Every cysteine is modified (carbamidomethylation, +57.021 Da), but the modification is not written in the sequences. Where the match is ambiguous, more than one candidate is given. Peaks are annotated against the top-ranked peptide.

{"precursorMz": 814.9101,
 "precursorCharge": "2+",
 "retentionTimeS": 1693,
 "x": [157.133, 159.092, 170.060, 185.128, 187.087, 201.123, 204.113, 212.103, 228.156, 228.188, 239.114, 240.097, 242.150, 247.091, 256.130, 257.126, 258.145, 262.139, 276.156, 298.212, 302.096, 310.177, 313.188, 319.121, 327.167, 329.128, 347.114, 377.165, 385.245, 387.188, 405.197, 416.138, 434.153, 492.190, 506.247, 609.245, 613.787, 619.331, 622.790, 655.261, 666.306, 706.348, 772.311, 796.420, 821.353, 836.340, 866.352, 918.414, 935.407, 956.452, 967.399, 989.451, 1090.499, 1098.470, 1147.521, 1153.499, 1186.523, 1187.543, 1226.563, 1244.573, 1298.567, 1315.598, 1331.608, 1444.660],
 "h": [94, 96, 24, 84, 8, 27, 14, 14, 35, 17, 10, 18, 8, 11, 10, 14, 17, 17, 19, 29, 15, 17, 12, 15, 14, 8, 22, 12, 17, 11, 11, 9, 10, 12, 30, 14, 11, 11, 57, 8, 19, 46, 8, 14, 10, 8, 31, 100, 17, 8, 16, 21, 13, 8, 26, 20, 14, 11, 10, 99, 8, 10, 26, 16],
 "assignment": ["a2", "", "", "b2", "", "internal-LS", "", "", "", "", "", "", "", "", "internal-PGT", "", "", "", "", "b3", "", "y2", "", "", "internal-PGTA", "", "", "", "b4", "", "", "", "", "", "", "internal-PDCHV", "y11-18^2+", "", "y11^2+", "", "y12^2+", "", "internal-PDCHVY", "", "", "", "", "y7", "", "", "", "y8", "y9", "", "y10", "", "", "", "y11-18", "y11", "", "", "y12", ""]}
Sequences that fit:
* ALLSPGTAPDCHVYK (confident)
Mods: only the fixed ones
Mass error: +1.7 ppm
Backbone bonds with an ion: 8 of 14
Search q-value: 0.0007
Protein: Kazal-like domain-containing protein (LOC102149479, A0A9L0S0X5)

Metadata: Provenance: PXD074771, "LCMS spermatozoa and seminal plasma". This sample is of Equus caballus origin. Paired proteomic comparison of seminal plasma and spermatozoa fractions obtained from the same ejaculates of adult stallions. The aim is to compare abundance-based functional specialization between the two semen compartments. Sample details: material: seminal plasma. Digestion of the proteins employed trypsin. MS2 spectra: HCD, acquired on Q Exactive HF.